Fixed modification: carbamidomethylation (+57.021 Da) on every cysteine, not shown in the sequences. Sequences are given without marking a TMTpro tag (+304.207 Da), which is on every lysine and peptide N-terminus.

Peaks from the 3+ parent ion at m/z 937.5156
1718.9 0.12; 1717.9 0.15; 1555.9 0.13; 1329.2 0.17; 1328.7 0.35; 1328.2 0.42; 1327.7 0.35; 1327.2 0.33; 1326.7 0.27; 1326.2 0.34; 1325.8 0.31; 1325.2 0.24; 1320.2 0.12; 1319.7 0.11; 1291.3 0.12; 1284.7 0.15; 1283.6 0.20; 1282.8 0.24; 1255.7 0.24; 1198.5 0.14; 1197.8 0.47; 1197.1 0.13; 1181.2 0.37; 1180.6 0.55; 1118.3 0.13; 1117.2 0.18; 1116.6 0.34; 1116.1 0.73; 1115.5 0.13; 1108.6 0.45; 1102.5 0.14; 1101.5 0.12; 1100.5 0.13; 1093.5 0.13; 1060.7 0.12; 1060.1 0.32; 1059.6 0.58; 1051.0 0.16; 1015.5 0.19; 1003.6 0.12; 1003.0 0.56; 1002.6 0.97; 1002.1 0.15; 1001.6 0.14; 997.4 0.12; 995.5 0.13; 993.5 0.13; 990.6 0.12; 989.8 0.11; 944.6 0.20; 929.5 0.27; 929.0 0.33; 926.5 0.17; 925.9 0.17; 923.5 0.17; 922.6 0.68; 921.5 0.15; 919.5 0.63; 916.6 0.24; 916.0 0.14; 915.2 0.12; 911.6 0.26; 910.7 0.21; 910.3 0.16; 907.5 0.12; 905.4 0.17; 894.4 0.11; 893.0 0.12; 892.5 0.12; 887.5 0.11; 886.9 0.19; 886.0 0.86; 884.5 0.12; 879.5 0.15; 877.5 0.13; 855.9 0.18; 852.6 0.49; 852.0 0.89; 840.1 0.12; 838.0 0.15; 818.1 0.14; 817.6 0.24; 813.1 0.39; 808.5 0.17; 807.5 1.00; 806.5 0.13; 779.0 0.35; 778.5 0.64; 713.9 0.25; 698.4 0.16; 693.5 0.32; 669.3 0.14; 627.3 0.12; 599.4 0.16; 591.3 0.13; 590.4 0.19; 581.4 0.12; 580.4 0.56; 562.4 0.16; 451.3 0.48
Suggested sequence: LREQLGPVTQEFWDNLEK
How sure: confident
Modified residues: only the fixed ones
Formula: C115[13C]14H202N28[15N]4O37
Monoisotopic mass: 2809.5260 Da
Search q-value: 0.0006
Taxon: Macaca mulatta
Precursor neutral mass: 2809.525 Da
Assigned peaks: 807.5 -> y4; 1002.6 -> b14^2; 852.0 -> b12^2; 1116.1 -> b16^2; 922.6 -> y5; 778.5 -> b11^2; 1059.6 -> b15^2; 580.4 -> y2; 1180.6 -> b17^2; 451.3 -> y1; 1197.8 -> b8; 1108.6 -> y6; 693.5 -> y3; 713.9 -> b10^2; 1255.7 -> y7; 916.6 -> a5; 944.6 -> b5; 905.4 -> y12^2 or y5-NH3; 923.5 -> y5 M+1; 808.5 -> y4 M+1; 599.4 -> b8^2; 562.4 -> y2-H2O; 1001.6 -> b6; 993.5 -> b14-H2O^2; 1555.9 -> b11; 1197.1 -> y17^2; 990.6 -> y14^2; 581.4 -> y2 M+1

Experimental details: Sample organism: Macaca mulatta. The sample: run type: fraction series; material: seminal fluid; mixed conditions: pre-THC, moderate THC, heavy THC and post-discontinuation samples plus pooled reference. Proteolysis: trypsin. The instrument was Orbitrap Fusion. Fragment masses are of low resolution, good to about 0.5 m/z.